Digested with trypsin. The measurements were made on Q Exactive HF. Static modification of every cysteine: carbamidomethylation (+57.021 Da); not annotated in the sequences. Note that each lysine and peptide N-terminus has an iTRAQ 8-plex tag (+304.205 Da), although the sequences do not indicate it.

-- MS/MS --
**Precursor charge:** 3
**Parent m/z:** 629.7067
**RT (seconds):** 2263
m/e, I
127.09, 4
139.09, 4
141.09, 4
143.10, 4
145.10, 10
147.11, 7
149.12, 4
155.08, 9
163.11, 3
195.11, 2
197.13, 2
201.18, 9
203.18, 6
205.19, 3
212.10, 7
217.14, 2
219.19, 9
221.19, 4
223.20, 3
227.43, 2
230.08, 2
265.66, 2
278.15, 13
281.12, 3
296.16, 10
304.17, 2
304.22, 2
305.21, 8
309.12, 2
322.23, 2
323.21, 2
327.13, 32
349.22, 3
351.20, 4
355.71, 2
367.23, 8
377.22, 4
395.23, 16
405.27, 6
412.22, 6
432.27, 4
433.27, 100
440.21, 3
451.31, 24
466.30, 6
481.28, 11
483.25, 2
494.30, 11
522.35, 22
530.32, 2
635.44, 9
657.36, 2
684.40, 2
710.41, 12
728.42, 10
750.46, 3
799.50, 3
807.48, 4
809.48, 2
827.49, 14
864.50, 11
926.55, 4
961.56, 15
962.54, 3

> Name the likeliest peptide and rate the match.
QPPTVVPGGDLAK [confident, 99%]

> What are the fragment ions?
127.09 = PG-28 internal | 155.08 = PG internal | 195.11 = PP internal | 197.13 = VP internal | 212.10 = PGG internal | 230.08 = GGD internal | 278.15 = PPT-18 internal | 296.16 = PPT internal | 327.13 = PGGD internal | 395.23 = PPTV internal | 405.27 = a1 | 433.27 = b1 | 440.21 = PGGDL internal | 451.31 = y1 | 481.28 = y7^2+ | 494.30 = PPTVV internal | 522.35 = y2 | 530.32 = b2 | 635.44 = y3 | 710.41 = b4-18 | 728.42 = b4 | 750.46 = y4 | 807.48 = y5 | 809.48 = b5-18 | 827.49 = b5 | 864.50 = y6 | 926.55 = b6 | 961.56 = y7

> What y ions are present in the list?
y1, y2, y3, y4, y5, y6 and y7.

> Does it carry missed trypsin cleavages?
None present.

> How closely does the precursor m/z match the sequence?
Theoretical m/z = 629.7102, thus error = -5.5 ppm.

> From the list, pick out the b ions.
b1, b2, b4, b5 and b6.